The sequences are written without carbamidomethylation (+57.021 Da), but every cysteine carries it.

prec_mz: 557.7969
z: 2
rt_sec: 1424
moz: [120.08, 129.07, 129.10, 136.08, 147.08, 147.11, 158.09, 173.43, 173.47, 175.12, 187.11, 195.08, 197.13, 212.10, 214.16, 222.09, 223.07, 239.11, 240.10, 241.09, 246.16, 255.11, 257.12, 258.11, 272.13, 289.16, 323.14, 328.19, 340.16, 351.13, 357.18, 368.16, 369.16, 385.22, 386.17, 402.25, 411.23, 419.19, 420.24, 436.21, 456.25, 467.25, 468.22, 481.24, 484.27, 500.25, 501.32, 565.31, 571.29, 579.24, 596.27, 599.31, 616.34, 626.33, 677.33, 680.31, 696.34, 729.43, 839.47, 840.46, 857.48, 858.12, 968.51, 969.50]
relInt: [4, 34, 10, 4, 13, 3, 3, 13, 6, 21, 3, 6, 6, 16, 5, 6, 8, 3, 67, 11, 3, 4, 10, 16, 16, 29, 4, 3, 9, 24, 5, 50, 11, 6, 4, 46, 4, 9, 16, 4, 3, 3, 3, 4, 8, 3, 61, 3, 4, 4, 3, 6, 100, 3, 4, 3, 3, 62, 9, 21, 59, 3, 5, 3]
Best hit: EQQLDVINR
Reliability: 99%
PTMs: none; Chemical formula: C46H79N15O17; Calculated monoisotopic mass: 1113.5778 Da; Taxon: Fusobacterium nucleatum; Order taken from the database: E1-Q2
Fragment matches: y1-NH3 158.09; y1 175.12; b2-H2O 240.10; QQ internal 257.12; b2 258.11; y2-NH3 272.13; y2 289.16; QLD internal 357.18; b3-H2O 368.16; y3-NH3 385.22; b3 386.17; y3 402.25; y7-H2O++ 420.24; QLDV internal 456.25; b4-H2O 481.24; y8-H2O++ 484.27; y4 501.32; b5-H2O 596.27; y5-NH3 599.31; y5 616.34; y6 729.43; y7-H2O 839.47; y7-NH3 840.46; y7 857.48; y8-NH3 968.51

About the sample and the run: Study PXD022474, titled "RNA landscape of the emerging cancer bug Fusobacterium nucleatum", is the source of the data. The sample under study is from Fusobacterium nucleatum subsp. nucleatum ATCC 23726. Protein cleavage by trypsin. Which instrument and fragmentation? Orbitrap Fusion and HCD.